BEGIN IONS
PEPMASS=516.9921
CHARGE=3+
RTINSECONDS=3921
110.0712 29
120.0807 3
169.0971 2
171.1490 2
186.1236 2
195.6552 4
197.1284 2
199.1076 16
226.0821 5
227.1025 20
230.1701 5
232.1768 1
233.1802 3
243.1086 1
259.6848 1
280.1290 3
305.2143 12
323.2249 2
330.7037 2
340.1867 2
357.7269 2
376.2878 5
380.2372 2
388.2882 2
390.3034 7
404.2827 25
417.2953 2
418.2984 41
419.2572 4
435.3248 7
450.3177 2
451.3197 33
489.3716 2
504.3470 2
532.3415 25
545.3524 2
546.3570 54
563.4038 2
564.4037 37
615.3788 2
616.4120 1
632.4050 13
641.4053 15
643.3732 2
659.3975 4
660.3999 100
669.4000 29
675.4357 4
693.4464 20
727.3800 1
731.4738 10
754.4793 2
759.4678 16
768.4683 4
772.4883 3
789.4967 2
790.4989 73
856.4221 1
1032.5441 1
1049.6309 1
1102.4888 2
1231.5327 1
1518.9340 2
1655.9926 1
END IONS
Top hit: (tmtpro)-LQNVPELK(tmtpro) 0.99
Mods: a TMTpro tag on the N-terminus and a TMTpro tag on K8; Elemental formula: C58[13C]14H123N13[15N]4O19; Explained intensity: 68%; Bonds covered: 7 of 7; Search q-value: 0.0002; Organism: Rattus norvegicus; Observed mass: 1547.954 Da; Residues the ladder does not order: none
Ion assignments:
int. VP 197.13
int. PE-CO 199.11
int. PE 227.10
int. QN 243.11
intact tag 305.21
int. PEL 340.19
a1 390.30
b1 418.30
y1 451.32
b2 546.36
y2 564.40
a3 632.41
b3-NH3 643.37
b3 660.40
y3-H2O 675.44
y3 693.45
a4 731.47
b4 759.47
y4-H2O 772.49
y4 790.50

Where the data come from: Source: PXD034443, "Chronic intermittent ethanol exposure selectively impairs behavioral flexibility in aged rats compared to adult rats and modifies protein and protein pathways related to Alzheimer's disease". The origin of the sample is Rattus norvegicus. Sample conditions: material: hippocampus; time: aged (70 weeks old at start); tmt mix: ethanol gavage and water gavage rats; fraction: 8. Digestion protease: trypsin. Which instrument? Q Exactive HF.